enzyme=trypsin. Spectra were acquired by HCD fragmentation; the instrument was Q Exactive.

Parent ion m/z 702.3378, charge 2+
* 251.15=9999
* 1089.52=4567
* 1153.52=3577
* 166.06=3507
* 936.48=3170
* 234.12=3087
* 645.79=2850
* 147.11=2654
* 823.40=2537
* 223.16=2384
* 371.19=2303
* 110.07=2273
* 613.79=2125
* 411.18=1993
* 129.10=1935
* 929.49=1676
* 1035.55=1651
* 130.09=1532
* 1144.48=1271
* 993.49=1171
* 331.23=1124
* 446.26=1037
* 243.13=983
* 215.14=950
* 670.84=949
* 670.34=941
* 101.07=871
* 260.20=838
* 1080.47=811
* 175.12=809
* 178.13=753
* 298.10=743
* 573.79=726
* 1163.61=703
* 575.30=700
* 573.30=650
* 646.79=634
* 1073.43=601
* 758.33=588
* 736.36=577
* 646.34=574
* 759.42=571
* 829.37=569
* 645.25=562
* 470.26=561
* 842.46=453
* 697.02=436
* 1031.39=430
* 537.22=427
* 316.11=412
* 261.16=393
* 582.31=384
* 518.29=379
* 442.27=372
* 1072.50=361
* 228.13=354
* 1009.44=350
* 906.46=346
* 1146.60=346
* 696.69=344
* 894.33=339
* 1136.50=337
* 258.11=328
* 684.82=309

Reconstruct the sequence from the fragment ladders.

Charge 2+ and m/z 702.3378 put the neutral mass of the precursor at 1402.661 Da.

Start at 19.018 (water plus a proton) and follow the y series from the C-terminus:
y1 147.11: +128.09 = K
y2 260.20: +113.09 = L/I
y3 331.23: +71.03 = A
y4 446.26: +115.03 = D
y5 575.30: +129.04 = E
y6 646.34: +71.04 = A
y7 759.42: +113.08 = L/I
y8 906.46: +147.04 = M(+15.99)
y9 993.49: +87.03 = S
y10 1153.52: +160.03 = C(+57.02)
Step from the last y ion to MH+: 250.15 = a gap that fits H + L/I (order open)

From the N-terminus, the b series, with one proton (1.007) as its origin:
b2 251.15: +250.14 = a gap that fits H + L/I (order open)
b3 411.18: +160.03 = C(+57.02)
b5 645.25: +234.07 = a gap that fits M(+15.99) + S (order open)
b6 758.33: +113.08 = L/I
b7 829.37: +71.04 = A
b ion 1144.48: +315.11 = a gap that fits E + W (order open)
The gap from the last b ion to the whole peptide (MH+, less water) is 241.18, which corresponds to a gap that fits K + L/I (order open)

From these steps alone: (250.14 Da)C[Carbamidomethyl]SM[Oxidation]LAEDALK. Read L as L or I.

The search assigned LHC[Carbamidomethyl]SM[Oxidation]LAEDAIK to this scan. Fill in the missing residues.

LH accounts for the 250.14 gap (calc. 250.143).
The whole peptide comes to 1402.658 Da, against 1402.661 measured.

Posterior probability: 99%
Annotated peaks:
b2	251.15
y10-CH4SO	1089.52
y10	1153.52
y11++	645.79
y1	147.11
a2	223.16
immonium H	110.07
y11-CH4SO++	613.79
b3	411.18
y1-H2O	129.10
y9-CH4SO	929.49
y1-NH3	130.09
b10	1144.48
y9	993.49
y3	331.23
y4	446.26
precursor-CH4SO++ iso1	670.84
precursor-CH4SO++	670.34
y2	260.20
b10-CH4SO	1080.47
HC[Carbamidomethyl] internal	298.10
y5	575.30
b6	758.33
y6	646.34
y7	759.42
b7	829.37
b5	645.25
y8-CH4SO	842.46
b9++	537.22
AED internal	316.11
b9-CH4SO	1009.44
y8	906.46
y10-NH3	1136.50